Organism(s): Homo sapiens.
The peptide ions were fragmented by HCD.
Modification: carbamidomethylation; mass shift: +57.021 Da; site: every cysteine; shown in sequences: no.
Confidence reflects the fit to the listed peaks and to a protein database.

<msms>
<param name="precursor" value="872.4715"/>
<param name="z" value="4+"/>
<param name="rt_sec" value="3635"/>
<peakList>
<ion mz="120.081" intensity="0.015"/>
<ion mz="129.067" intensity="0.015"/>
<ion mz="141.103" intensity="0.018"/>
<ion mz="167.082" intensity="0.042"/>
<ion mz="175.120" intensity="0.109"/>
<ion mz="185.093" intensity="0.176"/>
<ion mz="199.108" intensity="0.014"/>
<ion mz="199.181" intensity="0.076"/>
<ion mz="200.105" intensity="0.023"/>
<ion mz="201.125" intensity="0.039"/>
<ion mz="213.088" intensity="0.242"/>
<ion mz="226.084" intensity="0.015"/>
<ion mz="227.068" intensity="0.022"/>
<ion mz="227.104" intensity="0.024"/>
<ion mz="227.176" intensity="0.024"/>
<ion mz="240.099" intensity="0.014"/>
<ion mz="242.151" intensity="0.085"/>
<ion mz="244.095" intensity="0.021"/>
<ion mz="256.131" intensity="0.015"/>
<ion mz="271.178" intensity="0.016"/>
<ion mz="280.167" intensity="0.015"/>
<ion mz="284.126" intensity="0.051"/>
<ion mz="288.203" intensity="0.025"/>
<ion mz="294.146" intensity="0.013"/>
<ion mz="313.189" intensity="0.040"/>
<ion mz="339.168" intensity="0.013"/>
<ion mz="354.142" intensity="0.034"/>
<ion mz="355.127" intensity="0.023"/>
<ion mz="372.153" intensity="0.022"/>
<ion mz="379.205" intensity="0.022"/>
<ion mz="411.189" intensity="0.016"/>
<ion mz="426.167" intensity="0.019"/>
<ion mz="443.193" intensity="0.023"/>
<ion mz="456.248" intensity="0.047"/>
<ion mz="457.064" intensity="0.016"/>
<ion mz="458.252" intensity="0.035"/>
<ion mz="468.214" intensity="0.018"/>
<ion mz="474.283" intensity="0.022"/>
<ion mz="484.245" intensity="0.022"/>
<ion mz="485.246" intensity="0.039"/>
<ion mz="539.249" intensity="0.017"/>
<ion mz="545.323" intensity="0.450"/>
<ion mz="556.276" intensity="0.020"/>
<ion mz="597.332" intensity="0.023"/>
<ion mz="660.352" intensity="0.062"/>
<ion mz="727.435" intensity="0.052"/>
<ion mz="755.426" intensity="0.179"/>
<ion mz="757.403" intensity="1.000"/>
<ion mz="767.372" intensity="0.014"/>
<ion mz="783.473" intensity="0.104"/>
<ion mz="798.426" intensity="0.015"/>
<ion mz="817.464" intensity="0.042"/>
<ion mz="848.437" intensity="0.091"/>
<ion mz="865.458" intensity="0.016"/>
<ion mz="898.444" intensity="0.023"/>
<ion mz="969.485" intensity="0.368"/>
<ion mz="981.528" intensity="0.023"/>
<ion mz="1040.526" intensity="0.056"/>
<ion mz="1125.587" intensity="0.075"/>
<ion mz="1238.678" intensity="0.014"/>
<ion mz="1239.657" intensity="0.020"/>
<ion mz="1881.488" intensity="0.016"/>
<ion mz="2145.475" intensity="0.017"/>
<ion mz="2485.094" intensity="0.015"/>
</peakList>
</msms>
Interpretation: MAVRPSLPESGLLSVLQIAQQDLAPDPDAWLR [good]
Chemical formula: C155H252N42O47S; Error: +6.5 ppm; Share of listed intensity explained: 84%; Cleavages seen: 13 of 31; Protein: Fanconi anemia group E protein (FANCE, Q9HB96); Protein positions: 103-134; Organism: Homo sapiens; Order not shown by the fragments: M1-R4, P5-L7, P8-E9, S10-G11, L13-L23, P25-D26
Annotation: y1 (175.12); y2 (288.20); y3 (474.28); y4 (545.32); y5 (660.35); y6 (757.40); y6^2 (379.21); y8 (969.49); y8^2 (485.25); y9 (1040.53); b4 (458.25); b7 (755.43); b9 (981.53); b11 (1125.59); b12 (1238.68); y2-17 (271.18); b16-17^2 (817.46); a7 (727.44); int. PS-18 (167.08); int. PS (185.09); int. PE-28 (199.11); int. LL-28 (199.18); int. AQ (200.11); int. SL (201.13); int. PD (213.09); int. PE (227.10); int. LL (227.18); int. LQ (242.15); int. QD (244.10); int. APD (284.13); int. QIA (313.19); int. QQD (372.15); int. AQQD (443.19); int. PESGL (484.25); int. PESGLL (597.33)